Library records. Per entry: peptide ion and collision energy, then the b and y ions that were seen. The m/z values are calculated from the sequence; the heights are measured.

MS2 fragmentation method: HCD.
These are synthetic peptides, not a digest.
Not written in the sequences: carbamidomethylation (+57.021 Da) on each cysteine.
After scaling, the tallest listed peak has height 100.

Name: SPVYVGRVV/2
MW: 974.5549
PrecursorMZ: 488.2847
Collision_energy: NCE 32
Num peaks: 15
118.086 1 y1
185.092 26 b2
217.155 1 y2
284.160 16 b3
373.256 1 y3
380.211 1 b7(2+)
430.277 24 y4
444.769 8 y8(2+)
447.224 5 b4
529.346 40 y5
546.292 1 b5
692.409 100 y6
759.415 1 b7
791.477 42 y7
888.530 2 y8

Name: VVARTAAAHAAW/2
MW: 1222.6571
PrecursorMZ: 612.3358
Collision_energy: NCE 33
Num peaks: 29
199.144 2 b2
205.097 11 y1
270.181 1 b3
276.134 4 y2
299.687 1 b6(2+)
335.206 1 b7(2+)
347.171 1 y3
370.724 1 b8(2+)
426.282 1 b4
439.254 100 b9(2+)
474.772 63 b10(2+)
484.230 3 y4
510.291 24 b11(2+)
513.267 1 y10(2+)
527.330 1 b5
555.267 1 y5
562.802 1 y11(2+)
598.367 1 b6
626.305 1 y6
669.404 4 b7
697.342 1 y7
740.441 48 b8
798.389 1 y8
877.500 6 b9
948.537 1 b10
954.490 1 y9
1019.574 1 b11
1025.528 1 y10
1124.596 1 y11

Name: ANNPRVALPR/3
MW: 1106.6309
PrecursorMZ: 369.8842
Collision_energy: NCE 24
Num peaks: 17
136.589 1 y2(2+)
175.119 3 y1
186.087 19 b2
272.172 11 y2
277.146 1 b5(2+)
278.184 1 y5(2+)
300.130 1 b3
356.235 2 y6(2+)
385.256 5 y3
404.761 69 y7(2+)
456.293 7 y4
461.783 100 y8(2+)
467.267 2 b9(2+)
518.804 70 y9(2+)
553.284 1 b5
555.361 7 y5
723.390 1 b7

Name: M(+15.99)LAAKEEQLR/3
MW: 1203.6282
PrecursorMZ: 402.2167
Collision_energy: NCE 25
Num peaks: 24
144.605 1 y2(2+)
175.119 8 y1
208.634 1 y3(2+)
261.127 9 b2
266.152 3 b5(2+)
288.203 9 y2
330.673 1 b6(2+)
332.164 4 b3
337.677 1 y5(2+)
395.194 1 b7(2+)
401.725 27 y6(2+)
403.201 1 b4
416.262 12 y3
437.243 31 y7(2+)
459.223 1 b8(2+)
472.762 100 y8(2+)
529.304 28 y9(2+)
545.304 15 y4
660.339 1 b6
674.347 25 y5
802.442 5 y6
873.479 2 y7
917.440 1 b8
944.516 1 y8

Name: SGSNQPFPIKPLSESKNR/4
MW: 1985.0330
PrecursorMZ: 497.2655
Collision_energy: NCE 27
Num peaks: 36
145.061 17 b2
175.119 1 y1
232.093 5 b3
252.648 11 y4(2+)
289.162 1 y2
310.838 1 y8(3+)
346.136 4 b4
353.537 1 y9(3+)
360.685 1 y6(2+)
417.257 1 y3
423.582 19 y11(3+)
465.754 14 y8(2+)
472.605 3 y12(3+)
474.194 12 b5
504.289 4 y4
504.956 42 y13(3+)
529.801 15 y9(2+)
547.642 4 y14(3+)
571.247 6 b6
585.656 4 y15(3+)
586.343 5 y10(2+)
614.667 12 y16(3+)
633.331 2 y5
633.674 8 y17(3+)
634.870 100 y11(2+)
708.404 9 y12(2+)
718.315 1 b7
720.363 4 y6
756.930 46 y13(2+)
820.960 1 y14(2+)
833.448 1 y7
928.452 1 b9
930.500 17 y8
1058.595 2 y9
1171.679 1 y10
1268.732 1 y11